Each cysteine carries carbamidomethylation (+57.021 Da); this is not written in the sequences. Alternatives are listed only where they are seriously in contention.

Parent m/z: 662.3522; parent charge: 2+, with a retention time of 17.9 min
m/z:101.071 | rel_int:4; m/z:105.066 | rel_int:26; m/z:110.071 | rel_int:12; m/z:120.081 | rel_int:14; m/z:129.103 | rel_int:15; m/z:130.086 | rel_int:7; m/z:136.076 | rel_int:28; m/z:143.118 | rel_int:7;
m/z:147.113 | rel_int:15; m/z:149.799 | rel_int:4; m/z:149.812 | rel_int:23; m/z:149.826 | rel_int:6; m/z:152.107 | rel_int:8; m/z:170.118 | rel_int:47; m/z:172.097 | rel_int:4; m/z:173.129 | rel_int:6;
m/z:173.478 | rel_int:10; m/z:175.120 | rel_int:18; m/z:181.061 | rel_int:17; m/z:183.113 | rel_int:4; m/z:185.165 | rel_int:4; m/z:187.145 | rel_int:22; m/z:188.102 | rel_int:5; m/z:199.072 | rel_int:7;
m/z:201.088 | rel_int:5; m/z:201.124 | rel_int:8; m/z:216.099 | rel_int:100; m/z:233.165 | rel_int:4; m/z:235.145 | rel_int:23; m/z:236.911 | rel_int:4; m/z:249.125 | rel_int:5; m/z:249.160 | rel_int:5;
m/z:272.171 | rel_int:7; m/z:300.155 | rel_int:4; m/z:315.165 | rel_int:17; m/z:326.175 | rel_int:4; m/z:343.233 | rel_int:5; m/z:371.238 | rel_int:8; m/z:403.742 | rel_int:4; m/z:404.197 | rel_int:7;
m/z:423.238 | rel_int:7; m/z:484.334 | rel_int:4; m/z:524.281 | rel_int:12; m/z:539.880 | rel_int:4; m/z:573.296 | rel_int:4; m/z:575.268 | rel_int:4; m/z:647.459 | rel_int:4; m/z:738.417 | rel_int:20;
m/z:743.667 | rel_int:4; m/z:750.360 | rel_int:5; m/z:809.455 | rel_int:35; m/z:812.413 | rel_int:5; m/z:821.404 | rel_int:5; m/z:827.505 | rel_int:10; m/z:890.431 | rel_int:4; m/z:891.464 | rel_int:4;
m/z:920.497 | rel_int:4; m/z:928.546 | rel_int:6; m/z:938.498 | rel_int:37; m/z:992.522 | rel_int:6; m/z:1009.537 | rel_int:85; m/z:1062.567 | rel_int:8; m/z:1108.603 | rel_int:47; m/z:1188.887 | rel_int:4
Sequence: SQVAEAK[hydroxyisobutyryl]TTFR - fairly confident, 90%
Mods: hydroxyisobutyrylation on K7
Theoretical neutral mass: 1322.6830 Da
Error: +5.1 ppm
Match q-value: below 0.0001
Source protein: Melanoma inhibitory activity protein 2 (Mia2, Q91ZV0)
Taxon: Mus musculus
Observed mass: 1322.690 Da
Residues whose order the peaks leave open: S1-Q2, T9-F10
Peak labels:
- y1, 175.120
- y3, 423.238
- y4, 524.281
- y5, 738.417
- y6, 809.455
- y7, 938.498
- y8, 1009.537
- y9, 1108.603
- b2, 216.099
- b3, 315.165
- b2-NH3, 199.072
- a2, 188.102
- AE internal, 201.088
- TF internal, 249.125
- VAE internal, 300.155
- imm. Q, 101.071
- imm. F, 120.081

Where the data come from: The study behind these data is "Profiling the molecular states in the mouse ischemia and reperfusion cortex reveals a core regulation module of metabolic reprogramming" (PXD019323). Sample organism: Mus musculus. Proteins were cut into peptides with trypsin. Instrument = Q Exactive Plus; fragmentation = HCD.